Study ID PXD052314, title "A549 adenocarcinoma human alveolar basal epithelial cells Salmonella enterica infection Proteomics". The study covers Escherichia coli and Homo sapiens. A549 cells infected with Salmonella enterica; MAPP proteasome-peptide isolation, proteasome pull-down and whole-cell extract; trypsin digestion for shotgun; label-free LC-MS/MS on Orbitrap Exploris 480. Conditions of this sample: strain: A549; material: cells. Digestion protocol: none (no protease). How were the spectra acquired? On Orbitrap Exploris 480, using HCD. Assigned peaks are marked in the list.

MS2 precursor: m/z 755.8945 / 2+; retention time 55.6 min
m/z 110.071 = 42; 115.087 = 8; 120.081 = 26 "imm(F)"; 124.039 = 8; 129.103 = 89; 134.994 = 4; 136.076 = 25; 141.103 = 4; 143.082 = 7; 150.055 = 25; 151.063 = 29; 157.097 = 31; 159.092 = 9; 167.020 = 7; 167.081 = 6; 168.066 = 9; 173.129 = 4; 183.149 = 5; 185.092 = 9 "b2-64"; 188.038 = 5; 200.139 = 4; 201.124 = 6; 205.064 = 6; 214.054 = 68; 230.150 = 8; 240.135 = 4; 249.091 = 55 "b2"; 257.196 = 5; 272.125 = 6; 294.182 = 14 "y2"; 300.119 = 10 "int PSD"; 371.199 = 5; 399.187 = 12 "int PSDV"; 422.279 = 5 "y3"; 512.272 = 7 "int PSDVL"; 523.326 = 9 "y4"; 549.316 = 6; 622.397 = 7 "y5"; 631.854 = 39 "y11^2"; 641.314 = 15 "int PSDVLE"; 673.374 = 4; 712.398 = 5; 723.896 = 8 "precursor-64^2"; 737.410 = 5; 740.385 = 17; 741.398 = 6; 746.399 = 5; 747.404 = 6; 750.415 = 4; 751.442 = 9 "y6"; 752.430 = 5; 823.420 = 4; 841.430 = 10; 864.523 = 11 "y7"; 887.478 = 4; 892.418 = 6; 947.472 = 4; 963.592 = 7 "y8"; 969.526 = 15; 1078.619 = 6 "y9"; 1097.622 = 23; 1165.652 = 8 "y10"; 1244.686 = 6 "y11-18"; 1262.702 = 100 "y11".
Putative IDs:
1. TM[Oxidation]PSDVLEVTKKF (0.99)
Theoretical neutral mass: 1509.7749 Da | Mass error: -0.3 ppm | Share of listed intensity explained: 39% | Cleavages seen: 10 of 12 | Measured neutral mass: 1509.774 Da | Order taken from the database: T1-M2, K12-F13